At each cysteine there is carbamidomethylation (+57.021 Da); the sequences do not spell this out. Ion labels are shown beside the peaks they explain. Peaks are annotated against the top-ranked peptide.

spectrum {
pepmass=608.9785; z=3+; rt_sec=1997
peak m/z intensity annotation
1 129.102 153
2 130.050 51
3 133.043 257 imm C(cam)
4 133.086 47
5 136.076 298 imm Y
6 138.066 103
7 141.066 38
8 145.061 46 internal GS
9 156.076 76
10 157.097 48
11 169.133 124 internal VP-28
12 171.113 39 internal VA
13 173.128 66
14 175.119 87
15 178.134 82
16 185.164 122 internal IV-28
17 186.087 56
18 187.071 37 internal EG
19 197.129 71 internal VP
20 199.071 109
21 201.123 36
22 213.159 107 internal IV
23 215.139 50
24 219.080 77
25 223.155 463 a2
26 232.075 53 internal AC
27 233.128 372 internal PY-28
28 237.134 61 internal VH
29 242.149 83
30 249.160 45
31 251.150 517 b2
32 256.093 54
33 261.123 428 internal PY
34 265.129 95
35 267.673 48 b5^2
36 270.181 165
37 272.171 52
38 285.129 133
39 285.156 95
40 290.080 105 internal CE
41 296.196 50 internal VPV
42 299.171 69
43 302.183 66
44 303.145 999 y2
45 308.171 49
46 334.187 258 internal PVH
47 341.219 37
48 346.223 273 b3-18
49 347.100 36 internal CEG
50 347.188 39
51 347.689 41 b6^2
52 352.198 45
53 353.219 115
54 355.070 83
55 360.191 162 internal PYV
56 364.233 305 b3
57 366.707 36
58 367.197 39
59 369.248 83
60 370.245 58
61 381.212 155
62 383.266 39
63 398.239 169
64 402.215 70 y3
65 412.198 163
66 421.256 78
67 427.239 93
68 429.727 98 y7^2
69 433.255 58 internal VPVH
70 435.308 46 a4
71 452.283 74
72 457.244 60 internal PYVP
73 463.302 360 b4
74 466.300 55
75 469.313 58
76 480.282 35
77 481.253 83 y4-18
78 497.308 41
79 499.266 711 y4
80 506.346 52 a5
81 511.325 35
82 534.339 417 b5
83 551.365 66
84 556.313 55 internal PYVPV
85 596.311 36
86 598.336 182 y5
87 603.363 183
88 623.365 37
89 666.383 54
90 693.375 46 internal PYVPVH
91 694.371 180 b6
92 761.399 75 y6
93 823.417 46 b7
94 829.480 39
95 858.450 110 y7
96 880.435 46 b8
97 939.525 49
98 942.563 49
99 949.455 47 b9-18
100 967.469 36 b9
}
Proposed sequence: HIIVACEGSPYVPVHF
Confidence in the match: 99%
Chemical formula: C85H125N21O22S
Theoretical neutral mass: 1823.9029 Da
Error: +5.9 ppm
Bond coverage: 13 of 15
Source protein: Ribonuclease pancreatic (RNASE1, P07998)
Residues: 133-148
Taxon: Homo sapiens
Stretches of unproven order: H1-I2, H15-F16

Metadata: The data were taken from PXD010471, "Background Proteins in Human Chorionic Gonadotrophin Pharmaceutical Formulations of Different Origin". Organism(s): Homo sapiens. The digestion used trypsin. Fragmentation by HCD; spectra measured on Q Exactive.